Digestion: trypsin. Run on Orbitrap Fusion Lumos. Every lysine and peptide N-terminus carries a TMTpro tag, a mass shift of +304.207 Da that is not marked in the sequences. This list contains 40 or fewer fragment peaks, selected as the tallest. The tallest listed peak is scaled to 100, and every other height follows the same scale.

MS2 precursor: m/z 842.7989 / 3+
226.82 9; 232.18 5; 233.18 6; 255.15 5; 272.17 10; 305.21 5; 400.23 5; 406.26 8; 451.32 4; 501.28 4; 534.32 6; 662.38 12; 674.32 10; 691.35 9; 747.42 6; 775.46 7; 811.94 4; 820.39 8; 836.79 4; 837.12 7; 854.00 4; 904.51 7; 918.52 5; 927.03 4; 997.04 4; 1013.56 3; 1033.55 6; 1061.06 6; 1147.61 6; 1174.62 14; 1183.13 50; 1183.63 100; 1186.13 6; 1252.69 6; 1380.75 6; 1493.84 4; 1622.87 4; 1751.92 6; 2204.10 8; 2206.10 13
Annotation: b3 662.38 | y5-NH3 674.32 | y2 272.17 | y5 691.35 | y6 820.39 | b1 406.26 | precursor-NH3^3+ 837.12 | b5 904.51 | b4 775.46 | b2 534.32 | y8 1380.75 | y7 1252.69 | y11 1751.92 | b6 1033.55 | y14^2+ 1061.06 | y9^2+ 747.42 | y3 400.23 | y2-NH3 255.15 | b10^2+ 918.52 | whole tag 305.21 | b9^2+ 854.00 | y13^2+ 997.04 | y4 501.28 | precursor-H2O^3+ 836.79 | y9 1493.84 | y10^2+ 811.94 | y10 1622.87 | b11^2+ 1013.56
Proposed sequence: TQQIEELQKEW[Trp->Kynurenin]TQPR
How sure: 90%
Elemental formula: C98[13C]14H182N26[15N]4O35; Calculated monoisotopic mass: 2525.3735 Da; Precursor mass error: +0.5 ppm; Matched intensity: 43%; Bonds covered: 13 of 14; Precursor neutral mass: 2525.375 Da; Stretches of unproven order: P14-R15